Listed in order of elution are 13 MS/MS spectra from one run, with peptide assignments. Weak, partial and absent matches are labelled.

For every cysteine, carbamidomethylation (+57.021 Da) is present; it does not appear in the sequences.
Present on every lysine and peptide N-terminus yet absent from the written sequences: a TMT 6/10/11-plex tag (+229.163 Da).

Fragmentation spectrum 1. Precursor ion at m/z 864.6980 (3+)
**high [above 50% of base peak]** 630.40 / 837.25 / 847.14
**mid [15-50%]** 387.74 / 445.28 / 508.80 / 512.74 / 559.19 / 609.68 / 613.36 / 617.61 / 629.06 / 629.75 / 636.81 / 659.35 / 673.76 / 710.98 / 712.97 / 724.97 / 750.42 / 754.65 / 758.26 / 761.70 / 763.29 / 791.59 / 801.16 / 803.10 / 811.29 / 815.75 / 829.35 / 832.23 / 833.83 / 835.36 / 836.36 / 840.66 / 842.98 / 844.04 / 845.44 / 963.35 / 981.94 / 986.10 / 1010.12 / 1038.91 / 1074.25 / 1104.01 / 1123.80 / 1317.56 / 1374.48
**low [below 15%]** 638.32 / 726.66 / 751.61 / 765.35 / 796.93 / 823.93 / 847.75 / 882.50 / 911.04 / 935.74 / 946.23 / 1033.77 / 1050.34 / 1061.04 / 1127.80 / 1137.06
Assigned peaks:
| m/z | ion |
|---|---|
| 445.28 | y4 |
| 630.40 | y7 +GGA |
| 758.26 | y9 +GA |
| 829.35 | y10 +A |
| 609.68 | y14 2+ |
| 638.32 | y15 2+ +G |
| 673.76 | y16 2+ +A |
| 1317.56 | b13 |
| 1374.48 | b14 +G |
| 882.50 | b18 2+ |
| 981.94 | b21 2+ +AGA |
| 1038.91 | b23 2+ +GG |
| 1074.25 | b24 2+ +A |
| 613.36 | y7-NH3 |
Peptide: AAGGGDAGDDDDAGGCGDAGAGGAVNGR
How sure: high

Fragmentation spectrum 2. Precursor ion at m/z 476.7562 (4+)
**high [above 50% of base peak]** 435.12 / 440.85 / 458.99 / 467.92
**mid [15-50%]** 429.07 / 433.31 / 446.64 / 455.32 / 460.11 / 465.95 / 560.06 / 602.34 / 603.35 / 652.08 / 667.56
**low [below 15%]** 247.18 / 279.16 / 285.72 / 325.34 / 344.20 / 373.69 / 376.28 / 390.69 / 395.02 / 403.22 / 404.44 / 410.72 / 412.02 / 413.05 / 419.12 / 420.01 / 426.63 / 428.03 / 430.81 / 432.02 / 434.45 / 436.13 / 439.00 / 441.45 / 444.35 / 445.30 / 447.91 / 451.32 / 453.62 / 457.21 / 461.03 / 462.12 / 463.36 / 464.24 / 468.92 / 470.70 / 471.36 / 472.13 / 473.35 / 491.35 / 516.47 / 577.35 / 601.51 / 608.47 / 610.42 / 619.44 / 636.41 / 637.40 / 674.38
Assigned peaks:
| m/z | ion |
|---|---|
| 376.28 | y1 +K |
| 433.31 | y2 +G |
| 667.56 | y4 +PH |
| 560.06 | y8 2+ |
| 652.08 | y10 2+ +PS |
| 435.12 | y10 3+ |
| 344.20 | b1 +N |
| 602.34 | b3 +EE |
| 455.32 | b2-H2O |
| 445.30 | a2 |
| 434.45 | y2 iso1 |
Peptide: NEEPSSNHIPHGK
How sure: very high

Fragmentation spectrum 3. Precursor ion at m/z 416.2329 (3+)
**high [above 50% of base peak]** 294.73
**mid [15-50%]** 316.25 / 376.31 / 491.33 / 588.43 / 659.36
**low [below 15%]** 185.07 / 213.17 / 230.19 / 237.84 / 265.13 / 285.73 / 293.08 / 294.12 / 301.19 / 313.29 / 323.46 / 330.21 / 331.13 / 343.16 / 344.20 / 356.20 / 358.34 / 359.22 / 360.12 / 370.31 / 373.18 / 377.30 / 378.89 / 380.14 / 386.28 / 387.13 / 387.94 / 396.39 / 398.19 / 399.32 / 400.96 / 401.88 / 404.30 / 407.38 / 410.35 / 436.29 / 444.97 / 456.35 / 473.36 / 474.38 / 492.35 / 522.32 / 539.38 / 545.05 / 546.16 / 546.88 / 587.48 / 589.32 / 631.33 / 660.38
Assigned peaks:
| m/z | ion |
|---|---|
| 376.31 | y1 +K |
| 659.36 | y4 +DAP |
| 330.21 | y4 2+ |
| 588.43 | b3 +WGD |
| 294.73 | b3 2+ |
| 436.29 | b6 2+ +DAP |
| 359.22 | y1-NH3 |
| 360.12 | y1-NH3 iso1 |
| 377.30 | y1 iso1 |
| 589.32 | b3 iso1 |
| 660.38 | y4 iso1 |
Peptide: WGDDAPK
How sure: low

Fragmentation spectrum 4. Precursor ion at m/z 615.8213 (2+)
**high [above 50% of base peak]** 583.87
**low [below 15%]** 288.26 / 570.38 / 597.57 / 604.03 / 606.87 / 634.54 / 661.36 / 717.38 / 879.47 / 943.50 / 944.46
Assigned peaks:
| m/z | ion |
|---|---|
| 288.26 | y2 +IR |
| 661.36 | y5 +M[Oxidation]PE |
| 570.38 | b4 |
| 717.38 | b5 +M[Oxidation] |
| 943.50 | b7 +PE |
| 606.87 | precursor-H2O 2+ |
Peptide: GPGEM[Oxidation]PEIR
How sure: high

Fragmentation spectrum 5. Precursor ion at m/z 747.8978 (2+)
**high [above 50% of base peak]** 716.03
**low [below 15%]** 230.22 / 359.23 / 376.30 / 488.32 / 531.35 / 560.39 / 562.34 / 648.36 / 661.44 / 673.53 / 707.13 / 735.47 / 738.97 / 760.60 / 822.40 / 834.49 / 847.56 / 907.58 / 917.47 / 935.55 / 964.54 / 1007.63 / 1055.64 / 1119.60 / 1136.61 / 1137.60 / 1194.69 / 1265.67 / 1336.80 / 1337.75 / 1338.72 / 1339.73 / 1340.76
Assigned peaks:
| m/z | ion |
|---|---|
| 376.30 | y1 +K |
| 560.39 | y3 +PS |
| 1007.63 | y7 |
| 488.32 | b2 +EE |
| 648.36 | b3 +C |
| 822.40 | b5 +SS |
| 935.55 | b6 +L |
| 917.47 | b6-H2O |
| 738.97 | precursor-H2O 2+ |
Peptide: EECSSLPSK
How sure: very high

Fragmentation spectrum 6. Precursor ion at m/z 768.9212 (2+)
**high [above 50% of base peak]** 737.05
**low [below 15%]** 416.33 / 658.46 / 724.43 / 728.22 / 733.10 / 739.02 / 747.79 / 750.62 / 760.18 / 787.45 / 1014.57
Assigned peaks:
| m/z | ion |
|---|---|
| 416.33 | b2 +GE |
| 658.46 | b4 +IE |
| 787.45 | b5 +E |
| 1014.57 | b7 +NL |
| 760.18 | precursor-H2O 2+ |
Peptide: GEIEENLM[Oxidation]K
How sure: high

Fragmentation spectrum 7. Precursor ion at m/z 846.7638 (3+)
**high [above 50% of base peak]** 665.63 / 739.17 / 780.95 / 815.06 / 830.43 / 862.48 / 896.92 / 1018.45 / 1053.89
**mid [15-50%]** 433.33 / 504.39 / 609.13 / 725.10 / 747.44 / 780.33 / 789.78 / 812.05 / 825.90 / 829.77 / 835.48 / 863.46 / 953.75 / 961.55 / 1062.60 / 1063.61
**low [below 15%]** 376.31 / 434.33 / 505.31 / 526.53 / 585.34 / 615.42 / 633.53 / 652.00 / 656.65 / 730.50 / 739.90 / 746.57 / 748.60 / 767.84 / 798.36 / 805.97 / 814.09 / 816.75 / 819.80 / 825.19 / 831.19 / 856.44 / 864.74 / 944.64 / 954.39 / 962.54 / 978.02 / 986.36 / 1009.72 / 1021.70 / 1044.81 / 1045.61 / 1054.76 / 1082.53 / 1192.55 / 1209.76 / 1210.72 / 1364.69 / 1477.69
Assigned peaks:
| m/z | ion |
|---|---|
| 376.31 | y1 +K |
| 433.33 | y2 +G |
| 504.39 | y3 +A |
| 633.53 | y4 +E |
| 747.44 | y5 +N |
| 862.48 | y6 +D |
| 961.55 | y7 +V |
| 1062.60 | y8 +T |
| 1209.76 | y9 +F |
| 585.34 | b3 +MHS |
| 609.13 | b9 2+ |
| 665.63 | b10 2+ +L |
| 739.17 | b11 2+ +F |
| 789.78 | b12 2+ +T |
| 896.92 | b14 2+ +VD |
| 953.75 | b15 2+ +N |
| 1018.45 | b16 2+ +E |
| 1053.89 | b17 2+ +A |
| 615.42 | y4-H2O |
| 1045.61 | y8-NH3 |
| 780.33 | b12-H2O 2+ |
| 434.33 | y2 iso1 |
| 505.31 | y3 iso1 |
| 748.60 | y5 iso1 |
| 863.46 | y6 iso1 |
| 962.54 | y7 iso1 |
| 1063.61 | y8 iso1 |
| 1210.72 | y9 iso1 |
Peptide: MHSPQTSAM[Oxidation]LFTVDNEAGK
How sure: high
Could also be: M[Oxidation]HSPQTSAMLFTVDNEAGK - very low
Same sequence; the site is what is uncertain.

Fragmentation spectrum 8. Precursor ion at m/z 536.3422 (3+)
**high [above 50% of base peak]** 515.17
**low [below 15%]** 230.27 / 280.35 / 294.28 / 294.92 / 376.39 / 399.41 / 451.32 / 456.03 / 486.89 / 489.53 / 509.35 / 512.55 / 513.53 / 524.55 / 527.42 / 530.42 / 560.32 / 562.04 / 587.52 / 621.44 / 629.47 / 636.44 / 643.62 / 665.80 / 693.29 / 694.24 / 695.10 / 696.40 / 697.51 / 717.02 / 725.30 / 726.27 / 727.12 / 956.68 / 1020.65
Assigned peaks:
| m/z | ion |
|---|---|
| 697.51 | y5 |
| 294.28 | b1 2+ +K |
| 456.03 | b4 2+ +PLI |
| 512.55 | b5 2+ +L |
| 562.04 | b6 2+ +V |
| 643.62 | b7 2+ +Y |
Peptide: KPLILVYM[Oxidation]R
How sure: high

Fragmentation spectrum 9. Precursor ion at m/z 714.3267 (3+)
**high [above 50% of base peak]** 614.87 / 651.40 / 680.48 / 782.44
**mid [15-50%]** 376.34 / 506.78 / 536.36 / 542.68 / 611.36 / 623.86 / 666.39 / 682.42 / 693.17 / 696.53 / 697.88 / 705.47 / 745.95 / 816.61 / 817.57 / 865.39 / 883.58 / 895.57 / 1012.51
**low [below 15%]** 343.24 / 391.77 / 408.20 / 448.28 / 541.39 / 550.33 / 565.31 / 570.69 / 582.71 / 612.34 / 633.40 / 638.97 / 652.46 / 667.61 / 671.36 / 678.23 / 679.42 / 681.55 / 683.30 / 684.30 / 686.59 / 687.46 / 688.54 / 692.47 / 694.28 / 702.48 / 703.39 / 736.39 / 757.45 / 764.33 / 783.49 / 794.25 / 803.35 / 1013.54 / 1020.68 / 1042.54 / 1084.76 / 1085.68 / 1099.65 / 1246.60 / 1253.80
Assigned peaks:
| m/z | ion |
|---|---|
| 376.34 | y1 +K |
| 536.36 | y2 +C |
| 651.40 | y3 +D |
| 782.44 | y4 +M |
| 391.77 | y4 2+ |
| 895.57 | y5 +I |
| 1042.54 | y6 +M[Oxidation] |
| 565.31 | y7 2+ +S |
| 638.97 | y8 2+ +F |
| 448.28 | b2 +M[Oxidation]A |
| 736.39 | b5 +CGA |
| 865.39 | b6 +E |
| 1012.51 | b7 +F |
| 506.78 | b7 2+ |
| 1099.65 | b8 +S |
| 550.33 | b8 2+ |
| 1246.60 | b9 +M[Oxidation] |
| 623.86 | b9 2+ |
| 680.48 | b10 2+ +I |
| 745.95 | b11 2+ +M |
| 803.35 | b12 2+ +D |
| 883.58 | b13 2+ +C |
| 633.40 | y3-H2O |
| 541.39 | b8-H2O 2+ |
| 614.87 | b9-H2O 2+ |
| 671.36 | b10-H2O 2+ |
| 652.46 | y3 iso1 |
| 783.49 | y4 iso1 |
| 1013.54 | b7 iso1 |
Peptide: M[Oxidation]ACGAEFSM[Oxidation]IMDCK
How sure: very high

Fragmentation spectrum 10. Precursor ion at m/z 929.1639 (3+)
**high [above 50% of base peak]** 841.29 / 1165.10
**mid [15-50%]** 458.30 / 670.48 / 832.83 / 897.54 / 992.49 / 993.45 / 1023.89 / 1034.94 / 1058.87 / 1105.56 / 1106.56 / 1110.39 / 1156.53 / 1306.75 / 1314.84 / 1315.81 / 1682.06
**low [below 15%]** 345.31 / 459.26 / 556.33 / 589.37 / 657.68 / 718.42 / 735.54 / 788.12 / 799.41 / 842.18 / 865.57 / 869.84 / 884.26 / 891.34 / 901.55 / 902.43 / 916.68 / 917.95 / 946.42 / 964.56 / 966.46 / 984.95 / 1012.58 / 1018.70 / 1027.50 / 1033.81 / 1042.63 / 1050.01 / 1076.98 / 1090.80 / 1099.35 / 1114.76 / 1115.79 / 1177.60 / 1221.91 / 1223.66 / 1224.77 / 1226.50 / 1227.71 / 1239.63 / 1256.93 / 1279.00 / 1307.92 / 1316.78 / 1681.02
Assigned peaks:
| m/z | ion |
|---|---|
| 670.48 | y6 |
| 1114.76 | y8 +SK |
| 735.54 | y11 2+ +NQL |
| 1681.02 | y13 +PN |
| 841.29 | y13 2+ |
| 897.54 | y14 2+ +I |
| 1034.94 | y16 2+ +NC |
| 1099.35 | y17 2+ +E |
| 345.31 | b1 +D |
| 589.37 | b3 +LM |
| 718.42 | b4 +E |
| 992.49 | b6 +NC |
| 1105.56 | b7 +I |
| 1058.87 | b14 2+ |
| 1256.93 | b18 2+ |
| 556.33 | y5-NH3 |
| 458.30 | b2 or y4 |
| 1106.56 | b7 iso1 |
| 1115.79 | y8 iso1 |
Peptide: DLMENCIPNNQLSKPDALVR
How sure: very high

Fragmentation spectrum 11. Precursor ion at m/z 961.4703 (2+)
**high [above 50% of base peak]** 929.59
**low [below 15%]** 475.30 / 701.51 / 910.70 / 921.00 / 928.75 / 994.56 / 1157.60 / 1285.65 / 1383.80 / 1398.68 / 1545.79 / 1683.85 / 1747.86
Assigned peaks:
| m/z | ion |
|---|---|
| 475.30 | y4 |
| 994.56 | y8 |
| 1157.60 | y9 +Y |
| 1285.65 | y10 +Q |
| 1398.68 | y11 +L |
| 1545.79 | y12 +F |
| 1747.86 | b12 |
| 910.70 | b5-H2O |
Peptide: M[Oxidation]FLQYYLNEQGDR
How sure: high

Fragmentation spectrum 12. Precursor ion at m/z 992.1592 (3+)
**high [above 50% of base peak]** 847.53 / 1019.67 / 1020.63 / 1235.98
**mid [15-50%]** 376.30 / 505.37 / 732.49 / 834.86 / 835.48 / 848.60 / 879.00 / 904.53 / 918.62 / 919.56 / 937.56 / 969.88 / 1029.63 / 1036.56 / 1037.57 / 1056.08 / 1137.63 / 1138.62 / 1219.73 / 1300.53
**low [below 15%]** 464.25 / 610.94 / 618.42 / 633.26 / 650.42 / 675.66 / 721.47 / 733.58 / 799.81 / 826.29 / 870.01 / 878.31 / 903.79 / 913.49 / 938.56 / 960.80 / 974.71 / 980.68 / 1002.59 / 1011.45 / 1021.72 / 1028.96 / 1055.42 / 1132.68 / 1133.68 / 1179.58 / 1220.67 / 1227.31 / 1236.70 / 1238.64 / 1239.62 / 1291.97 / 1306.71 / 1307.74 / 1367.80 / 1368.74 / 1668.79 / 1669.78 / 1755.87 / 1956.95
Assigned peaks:
| m/z | ion |
|---|---|
| 376.30 | y1 +K |
| 505.37 | y2 +E |
| 618.42 | y3 +L |
| 732.49 | y4 +N |
| 847.53 | y5 +D |
| 918.62 | y6 +A |
| 1132.68 | y8 +LT |
| 1219.73 | y9 +S |
| 1306.71 | y10 +S |
| 969.88 | y16 2+ |
| 1291.97 | y22 2+ |
| 464.25 | b2 +YA |
| 650.42 | b3 +W |
| 721.47 | b4 +A |
| 937.56 | b6 +SE |
| 1036.56 | b7 +V |
| 1137.63 | b8 +T |
| 1238.64 | b9 +T |
| 1367.80 | b10 +E |
| 799.81 | b12 2+ +DD |
| 1668.79 | b13 +A |
| 834.86 | b13 2+ |
| 1755.87 | b14 +S |
| 878.31 | b14 2+ |
| 1028.96 | b17 2+ +SLT |
| 1235.98 | b21 2+ |
| 1300.53 | b22 2+ +E |
| 1002.59 | y7-NH3 |
| 1055.42 | b18-H2O 2+ |
| 1019.67 | y7 or y17 2+ |
| 733.58 | y4 iso1 |
| 848.60 | y5 iso1 |
| 938.56 | b6 iso1 |
| 1037.57 | b7 iso1 |
| 1133.68 | y8 iso1 |
| 1138.62 | b8 iso1 |
| 1239.62 | b9 iso1 |
| 1307.74 | y10 iso1 |
| 1368.74 | b10 iso1 |
Peptide: YAWASEVTTEDDASSLTADNLEK
How sure: very high

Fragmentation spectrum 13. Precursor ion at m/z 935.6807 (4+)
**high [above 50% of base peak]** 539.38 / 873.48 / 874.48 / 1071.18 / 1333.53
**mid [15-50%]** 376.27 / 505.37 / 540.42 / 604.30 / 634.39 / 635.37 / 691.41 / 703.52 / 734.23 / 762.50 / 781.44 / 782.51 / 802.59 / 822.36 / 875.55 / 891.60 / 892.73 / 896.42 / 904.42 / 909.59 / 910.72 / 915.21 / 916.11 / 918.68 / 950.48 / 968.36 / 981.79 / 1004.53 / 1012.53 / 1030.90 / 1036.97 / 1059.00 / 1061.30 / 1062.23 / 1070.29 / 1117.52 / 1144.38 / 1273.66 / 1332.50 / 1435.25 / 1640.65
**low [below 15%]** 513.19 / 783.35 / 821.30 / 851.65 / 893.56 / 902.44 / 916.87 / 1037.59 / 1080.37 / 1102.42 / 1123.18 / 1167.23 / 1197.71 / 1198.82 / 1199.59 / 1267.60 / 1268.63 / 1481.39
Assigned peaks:
| m/z | ion |
|---|---|
| 376.27 | y1 +K |
| 505.37 | y2 +E |
| 634.39 | y3 +E |
| 781.44 | y4 +F |
| 909.59 | y5 +Q |
| 1037.59 | y6 +Q |
| 1197.71 | y7 +C |
| 915.21 | y12 2+ |
| 1102.42 | y15 2+ +NME |
| 873.48 | b6 |
| 1070.29 | b16 2+ |
| 635.37 | y3 iso1 |
| 874.48 | b6 iso1 |
Peptide: ELDQGTPQYM[Oxidation]ENMEQVFEQCQQFEEK
How sure: low
Could also be: ELDQGTPQYMENM[Oxidation]EQVFEQCQQFEEK - low
Same sequence; the site is what is uncertain.

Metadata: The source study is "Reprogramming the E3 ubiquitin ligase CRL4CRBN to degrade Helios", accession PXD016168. Sample from Homo sapiens. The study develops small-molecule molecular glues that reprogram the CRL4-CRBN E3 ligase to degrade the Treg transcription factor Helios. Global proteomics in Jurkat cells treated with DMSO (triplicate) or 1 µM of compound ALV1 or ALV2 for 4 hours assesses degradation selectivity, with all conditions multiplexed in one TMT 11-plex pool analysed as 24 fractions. Sample conditions: run type: fraction series; strain: Jurkat; material: cells; health: T-cell acute lymphoblastic leukemia cell line; time: 4 hours; tmt channels: vehicle (DMSO) x3, ALV1 1 µM, ALV2 1 µM; fraction: 24. The protein sample was treated with trypsin for digestion. Which instrument and fragmentation? Orbitrap Fusion Lumos and CID. Fragment masses are of low resolution, good to about 0.5 m/z.